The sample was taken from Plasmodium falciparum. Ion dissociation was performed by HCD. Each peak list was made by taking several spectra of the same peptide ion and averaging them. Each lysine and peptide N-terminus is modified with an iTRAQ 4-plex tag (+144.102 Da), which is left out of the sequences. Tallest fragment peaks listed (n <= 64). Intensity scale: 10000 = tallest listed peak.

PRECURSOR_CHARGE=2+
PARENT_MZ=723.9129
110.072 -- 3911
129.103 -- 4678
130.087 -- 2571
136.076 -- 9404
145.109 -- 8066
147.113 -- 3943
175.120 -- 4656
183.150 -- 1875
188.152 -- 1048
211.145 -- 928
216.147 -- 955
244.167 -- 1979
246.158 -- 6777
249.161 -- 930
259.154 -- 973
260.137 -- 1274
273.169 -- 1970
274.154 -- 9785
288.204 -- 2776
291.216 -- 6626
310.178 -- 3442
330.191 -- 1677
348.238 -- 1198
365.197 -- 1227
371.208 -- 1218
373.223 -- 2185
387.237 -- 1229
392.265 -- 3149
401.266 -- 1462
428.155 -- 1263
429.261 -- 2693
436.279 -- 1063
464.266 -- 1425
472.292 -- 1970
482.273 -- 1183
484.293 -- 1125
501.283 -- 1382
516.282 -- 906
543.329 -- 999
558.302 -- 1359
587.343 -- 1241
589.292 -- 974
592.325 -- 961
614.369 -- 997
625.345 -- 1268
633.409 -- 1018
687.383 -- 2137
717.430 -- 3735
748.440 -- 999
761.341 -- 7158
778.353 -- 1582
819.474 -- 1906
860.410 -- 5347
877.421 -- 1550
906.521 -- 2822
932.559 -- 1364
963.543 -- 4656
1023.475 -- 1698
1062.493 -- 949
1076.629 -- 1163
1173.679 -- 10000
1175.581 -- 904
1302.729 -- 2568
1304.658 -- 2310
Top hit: EPLGPALAHELR
ID confidence: 0.99
Not ruled out: nothing close
PTMs: only the fixed ones
Elemental formula: C62[13C]3H107N18[15N]O18
Monoisotopic mass: 1445.8112 Da
Bond coverage: 7 of 11
Residues the ladder does not order: P5-L7, A8-E10
Assignments: 110.072 immonium H; 145.109 intact tag; 175.120 y1; 246.158 a1; 274.154 b1; 288.204 y2; 371.208 b2; 482.273 y9++; 484.293 b3; 587.343 y11++; 625.345 y5; 906.521 y8; 963.543 y9; 1076.629 y10; 1173.679 y11